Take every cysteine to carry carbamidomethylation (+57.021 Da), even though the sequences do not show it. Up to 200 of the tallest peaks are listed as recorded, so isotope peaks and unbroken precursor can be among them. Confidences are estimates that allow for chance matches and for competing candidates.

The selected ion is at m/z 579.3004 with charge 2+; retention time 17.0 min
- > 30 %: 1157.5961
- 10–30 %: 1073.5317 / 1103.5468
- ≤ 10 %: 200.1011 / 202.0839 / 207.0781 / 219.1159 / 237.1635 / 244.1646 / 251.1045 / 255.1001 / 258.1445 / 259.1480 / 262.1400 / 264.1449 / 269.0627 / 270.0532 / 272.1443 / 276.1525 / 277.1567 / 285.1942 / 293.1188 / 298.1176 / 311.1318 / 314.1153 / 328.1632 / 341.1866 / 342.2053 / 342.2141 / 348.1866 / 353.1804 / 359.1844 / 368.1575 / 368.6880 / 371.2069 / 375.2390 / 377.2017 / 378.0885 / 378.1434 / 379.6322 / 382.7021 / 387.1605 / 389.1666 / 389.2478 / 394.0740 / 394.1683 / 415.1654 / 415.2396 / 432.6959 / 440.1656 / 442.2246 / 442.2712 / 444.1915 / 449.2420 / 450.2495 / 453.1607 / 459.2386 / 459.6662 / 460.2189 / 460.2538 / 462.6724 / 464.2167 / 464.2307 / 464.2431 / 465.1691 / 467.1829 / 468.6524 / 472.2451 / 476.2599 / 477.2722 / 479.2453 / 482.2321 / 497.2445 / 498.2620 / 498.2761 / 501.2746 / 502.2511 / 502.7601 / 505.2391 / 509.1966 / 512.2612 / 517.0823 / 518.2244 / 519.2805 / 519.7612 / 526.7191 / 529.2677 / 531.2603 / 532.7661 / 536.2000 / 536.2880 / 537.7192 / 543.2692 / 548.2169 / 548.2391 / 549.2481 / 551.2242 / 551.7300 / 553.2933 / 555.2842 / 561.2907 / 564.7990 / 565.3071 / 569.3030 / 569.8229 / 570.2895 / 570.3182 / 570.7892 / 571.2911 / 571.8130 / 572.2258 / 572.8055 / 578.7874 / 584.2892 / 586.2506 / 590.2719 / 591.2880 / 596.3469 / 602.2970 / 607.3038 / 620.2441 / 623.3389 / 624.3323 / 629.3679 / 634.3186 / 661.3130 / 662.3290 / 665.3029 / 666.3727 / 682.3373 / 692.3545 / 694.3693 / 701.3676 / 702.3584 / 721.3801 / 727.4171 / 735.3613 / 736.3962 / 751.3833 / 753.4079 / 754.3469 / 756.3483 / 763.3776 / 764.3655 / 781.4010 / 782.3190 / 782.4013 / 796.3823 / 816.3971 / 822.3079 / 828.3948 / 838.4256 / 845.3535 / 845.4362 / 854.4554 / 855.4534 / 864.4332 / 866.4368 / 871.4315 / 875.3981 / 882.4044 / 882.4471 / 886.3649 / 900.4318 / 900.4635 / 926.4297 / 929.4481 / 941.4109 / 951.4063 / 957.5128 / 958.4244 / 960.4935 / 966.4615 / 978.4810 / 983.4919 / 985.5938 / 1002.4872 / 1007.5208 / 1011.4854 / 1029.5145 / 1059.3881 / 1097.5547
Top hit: RYGVFASTEK
Confidence: high
Mods: none
Elemental formula: C52H80N14O16
Calculated mass: 1156.5877 Da
Error: -1.2 ppm
Intensity explained: 47%
Bonds covered: 7 of 9
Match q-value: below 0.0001
Species: Brucella abortus
Measured neutral mass: 1156.586 Da
Residues the ladder does not order: R1-Y2, G3-V4
Explained peaks: 276.1525 is y2 | 377.2017 is y3 | 464.2307 is y4 | 682.3373 is y6 | 838.4256 is y8 | 476.2599 is b4 | 623.3389 is b5 | 694.3693 is b6 | 781.4010 is b7 | 882.4471 is b8 | 1011.4854 is b9 | 258.1445 is y2-H2O | 665.3029 is y6-NH3 | 983.4919 is y9-H2O | 359.1844 is b3-H2O | 459.2386 is b4-NH3 | 763.3776 is b7-H2O | 764.3655 is b7-NH3 | 864.4332 is b8-H2O | 497.2445 is b9-H2O(2+) | 666.3727 is a6 | 570.2895 is precursor-H2O(2+) | 570.7892 is precursor-NH3(2+) | 1157.5961 is precursor | 389.1666 is internal-ASTE | 571.2911 is precursor-NH3(2+) iso1 | 782.4013 is b7 iso1

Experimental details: The biological material was derived from Brucella abortus. The study characterises Mpc, a lipid transport complex with homology to the Mla and Pqi systems, in Brucella abortus, looking at its roles in envelope stress tolerance, macrophage survival and outer membrane vesicle lipid composition. This proteomics dataset is a Strep-tag pull-down of MpcA from a strain carrying chromosomal MpcA-StrepTag, used to identify its interaction partners. Enzyme used for proteolysis: trypsin. Instrument of acquisition: timsTOF Pro.